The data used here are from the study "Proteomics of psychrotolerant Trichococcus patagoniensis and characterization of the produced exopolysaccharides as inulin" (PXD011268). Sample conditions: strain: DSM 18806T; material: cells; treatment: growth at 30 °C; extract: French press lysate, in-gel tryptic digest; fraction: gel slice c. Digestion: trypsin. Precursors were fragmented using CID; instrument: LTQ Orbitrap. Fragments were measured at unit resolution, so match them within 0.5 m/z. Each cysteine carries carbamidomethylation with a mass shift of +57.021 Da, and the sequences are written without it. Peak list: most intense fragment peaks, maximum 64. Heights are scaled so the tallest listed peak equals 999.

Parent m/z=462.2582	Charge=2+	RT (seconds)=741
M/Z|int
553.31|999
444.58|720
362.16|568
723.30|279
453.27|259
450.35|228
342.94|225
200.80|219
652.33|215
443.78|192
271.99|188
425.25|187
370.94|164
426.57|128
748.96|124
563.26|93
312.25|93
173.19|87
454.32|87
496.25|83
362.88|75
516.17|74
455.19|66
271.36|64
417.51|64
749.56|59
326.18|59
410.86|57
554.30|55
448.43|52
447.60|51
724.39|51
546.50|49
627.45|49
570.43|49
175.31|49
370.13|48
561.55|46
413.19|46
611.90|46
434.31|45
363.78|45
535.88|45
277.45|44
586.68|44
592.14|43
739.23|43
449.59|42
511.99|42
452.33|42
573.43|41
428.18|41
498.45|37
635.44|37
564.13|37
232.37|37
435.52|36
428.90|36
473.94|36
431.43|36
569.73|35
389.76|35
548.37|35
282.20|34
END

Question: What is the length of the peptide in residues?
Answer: Length: 9 residues.

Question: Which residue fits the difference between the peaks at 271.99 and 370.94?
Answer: Delta = 98.95; match: valine (V) (residue mass 99.07).

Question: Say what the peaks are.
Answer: 312.25: y2, 425.25: y3, 496.25: y4, 553.31: y5, 652.33: y6, 723.30: y7, 362.16: y7(2+), 426.57: y8(2+), 200.80: b2, 271.99: b3, 370.94: b4, 428.18: b5, 173.19: a2, 453.27: precursor-H2O(2+), 554.30: y5 13C, 724.39: y7 13C

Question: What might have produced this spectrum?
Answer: AEAVGALHR, probability 99%

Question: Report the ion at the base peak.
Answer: m/z 553.31: y5, the last 5 residues (GALHR), charge 1+.

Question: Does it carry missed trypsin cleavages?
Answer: No missed sites.